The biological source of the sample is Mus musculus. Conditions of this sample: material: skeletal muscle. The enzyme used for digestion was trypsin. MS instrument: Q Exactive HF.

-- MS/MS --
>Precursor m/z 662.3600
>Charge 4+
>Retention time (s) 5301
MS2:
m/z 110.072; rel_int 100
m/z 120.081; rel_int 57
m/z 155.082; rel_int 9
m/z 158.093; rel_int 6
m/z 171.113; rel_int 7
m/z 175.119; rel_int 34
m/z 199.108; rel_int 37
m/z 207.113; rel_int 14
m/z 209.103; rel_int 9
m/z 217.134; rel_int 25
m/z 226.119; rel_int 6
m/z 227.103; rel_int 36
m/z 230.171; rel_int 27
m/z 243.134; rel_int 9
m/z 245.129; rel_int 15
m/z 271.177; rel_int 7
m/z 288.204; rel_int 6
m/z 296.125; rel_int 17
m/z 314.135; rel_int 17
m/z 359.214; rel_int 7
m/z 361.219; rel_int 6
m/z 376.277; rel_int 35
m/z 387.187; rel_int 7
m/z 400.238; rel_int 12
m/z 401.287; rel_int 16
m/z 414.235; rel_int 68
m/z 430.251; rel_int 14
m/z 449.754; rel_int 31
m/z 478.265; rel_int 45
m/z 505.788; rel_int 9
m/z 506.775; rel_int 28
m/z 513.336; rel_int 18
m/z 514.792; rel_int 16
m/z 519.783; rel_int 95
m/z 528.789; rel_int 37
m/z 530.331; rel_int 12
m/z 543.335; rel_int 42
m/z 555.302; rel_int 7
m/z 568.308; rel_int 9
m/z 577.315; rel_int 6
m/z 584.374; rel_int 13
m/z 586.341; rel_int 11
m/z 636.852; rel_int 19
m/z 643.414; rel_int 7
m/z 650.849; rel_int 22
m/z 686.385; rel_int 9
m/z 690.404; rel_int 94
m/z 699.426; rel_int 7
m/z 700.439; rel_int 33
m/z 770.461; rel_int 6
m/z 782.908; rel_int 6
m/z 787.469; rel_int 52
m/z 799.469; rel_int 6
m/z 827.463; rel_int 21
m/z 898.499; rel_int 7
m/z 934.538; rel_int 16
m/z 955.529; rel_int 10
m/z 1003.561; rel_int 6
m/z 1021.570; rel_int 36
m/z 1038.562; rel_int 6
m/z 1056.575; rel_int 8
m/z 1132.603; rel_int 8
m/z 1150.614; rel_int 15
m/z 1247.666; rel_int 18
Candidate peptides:
  (+229.16)-EAIFHAGTPFVPESFSGLELLR - 99%
Chemical formula: C121[13C]4H189N28[15N]O34
Mass error: +2.0 ppm
Cleavages seen: 21 of 21
Source protein: Myozenin-3 (Myoz3, Q8R4E4)
Residues: 202-223
Protein's organism: Mus musculus
Residues whose order the peaks leave open: none
Matched peaks: 110.072 immonium H | 120.081 immonium F | 158.093 y1-17 | 171.113 int. GL | 175.119 y1 | 199.108 int. TP | 209.103 int. HA | 217.134 int. PF-28 | 227.103 int. PE | 230.171 cleaved tag | 243.134 int. LE | 245.129 int. PF | 271.177 y2-17 | 288.204 y2 | 296.125 int. PES-18 | 314.135 int. PES | 359.214 b1 | 387.187 int. SGLE | 401.287 y3 | 414.235 b5^2+ | 430.251 b2 | 449.754 b6^2+ | 478.265 b7^2+ | 519.783 b8-18^2+ | 528.789 b8^2+ | 530.331 y4 | 543.335 b3 | 568.308 b9-18^2+ | 577.315 b9^2+ | 643.414 y5 | 650.849 b10^2+ | 690.404 b4 | 700.439 y6 | 787.469 y7 | 799.469 a5 | 827.463 b5 | 898.499 b6 | 934.538 y8 | 955.529 b7 | 1003.561 y9-18 | 1021.570 y9 | 1038.562 b8-18 | 1056.575 b8 | 1132.603 y10-18 | 1150.614 y10 | 1247.666 y11